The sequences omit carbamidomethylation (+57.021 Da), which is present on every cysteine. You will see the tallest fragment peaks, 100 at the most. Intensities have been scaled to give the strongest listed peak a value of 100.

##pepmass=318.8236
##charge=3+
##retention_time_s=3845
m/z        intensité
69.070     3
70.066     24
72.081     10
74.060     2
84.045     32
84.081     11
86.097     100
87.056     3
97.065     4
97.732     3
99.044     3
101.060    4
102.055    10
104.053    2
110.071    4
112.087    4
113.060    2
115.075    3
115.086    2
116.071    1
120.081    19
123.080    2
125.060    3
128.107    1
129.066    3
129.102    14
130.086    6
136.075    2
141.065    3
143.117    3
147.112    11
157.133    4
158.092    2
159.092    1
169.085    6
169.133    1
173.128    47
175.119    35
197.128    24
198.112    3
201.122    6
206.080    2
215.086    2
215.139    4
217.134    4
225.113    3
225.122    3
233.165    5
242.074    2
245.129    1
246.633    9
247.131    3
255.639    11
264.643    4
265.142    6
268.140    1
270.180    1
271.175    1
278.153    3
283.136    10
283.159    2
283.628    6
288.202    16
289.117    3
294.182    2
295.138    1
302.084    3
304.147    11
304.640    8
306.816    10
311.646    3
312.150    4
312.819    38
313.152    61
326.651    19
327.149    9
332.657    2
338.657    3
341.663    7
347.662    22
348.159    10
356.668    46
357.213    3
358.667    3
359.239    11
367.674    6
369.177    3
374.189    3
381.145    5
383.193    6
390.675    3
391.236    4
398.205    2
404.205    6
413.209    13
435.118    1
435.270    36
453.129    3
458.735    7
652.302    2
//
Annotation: [(175.119, "y1"), (288.202, "y2"), (359.239, "y3"), (313.152, "y5(2+)"), (356.668, "y6(2+)"), (413.209, "y7(2+)"), (158.092, "y1-NH3"), (271.175, "y2-NH3"), (304.147, "y5-H2O(2+)"), (304.640, "y5-NH3(2+)"), (347.662, "y6-H2O(2+)"), (404.205, "y7-H2O(2+)"), (225.122, "b2-H2O"), (102.055, "a1"), (215.139, "a2"), (312.819, "p-H2O(3+)"), (173.128, "int(LS-CO)"), (201.122, "int(LS)"), (84.045, "E-H2O immonium"), (86.097, "L/I immonium"), (112.087, "R-NH3 immonium")]
Proposed sequence: ELSDIALR with a calcium ion in place of two protons (+37.947 Da); the site is not settled
Confidence: 90%
Lower-ranked matches: none
Organism: Mus musculus

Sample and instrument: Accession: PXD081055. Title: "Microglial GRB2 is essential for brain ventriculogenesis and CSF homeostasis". The sample was taken from Mus musculus. Recorded for this sample: material: whole brain; genotype: wild type (Grb2 fl/fl control). The proteins were cleaved with trypsin. Acquired on Q Exactive Plus with HCD.